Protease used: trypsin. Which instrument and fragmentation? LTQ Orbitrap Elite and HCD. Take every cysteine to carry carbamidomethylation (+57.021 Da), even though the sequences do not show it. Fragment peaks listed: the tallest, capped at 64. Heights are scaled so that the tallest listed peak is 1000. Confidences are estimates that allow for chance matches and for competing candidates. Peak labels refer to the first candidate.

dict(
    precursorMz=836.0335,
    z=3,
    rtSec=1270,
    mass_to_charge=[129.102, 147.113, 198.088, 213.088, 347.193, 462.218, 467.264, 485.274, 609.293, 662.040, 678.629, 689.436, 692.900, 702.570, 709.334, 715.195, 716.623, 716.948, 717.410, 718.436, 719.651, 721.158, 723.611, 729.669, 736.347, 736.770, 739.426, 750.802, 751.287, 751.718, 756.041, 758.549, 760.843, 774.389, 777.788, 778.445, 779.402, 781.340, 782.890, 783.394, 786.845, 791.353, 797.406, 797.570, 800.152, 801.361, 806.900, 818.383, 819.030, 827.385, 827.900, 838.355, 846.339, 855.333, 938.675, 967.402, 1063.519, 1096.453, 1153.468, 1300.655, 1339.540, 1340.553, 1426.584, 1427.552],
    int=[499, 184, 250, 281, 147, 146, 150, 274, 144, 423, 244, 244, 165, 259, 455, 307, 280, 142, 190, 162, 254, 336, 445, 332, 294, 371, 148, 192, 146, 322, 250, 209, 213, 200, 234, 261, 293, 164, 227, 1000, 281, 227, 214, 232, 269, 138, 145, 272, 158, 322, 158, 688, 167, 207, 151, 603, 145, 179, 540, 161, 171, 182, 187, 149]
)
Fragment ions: {"129.102": "y1-H2O", "147.113": "y1", "347.193": "y3", "462.218": "y4", "467.264": "b4-H2O", "485.274": "b4", "609.293": "y5", "779.402": "b7-H2O", "781.340": "y7", "797.406": "b7", "838.355": "y8", "846.339": "y17-H2O 2+", "855.333": "y17 2+", "967.402": "y9", "1063.519": "b10-NH3", "1096.453": "y10", "1153.468": "y11", "1339.540": "y13", "1340.553": "y13 isotope", "1426.584": "y14"}
Possible sequences: {"ELKNPTNPDASGEGEEGGDFDEAK": "high"}
Theoretical neutral mass: 2505.0779 Da
Mass error: +0.3 ppm
Intensity explained: 31%
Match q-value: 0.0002
Precursor neutral mass: 2505.079 Da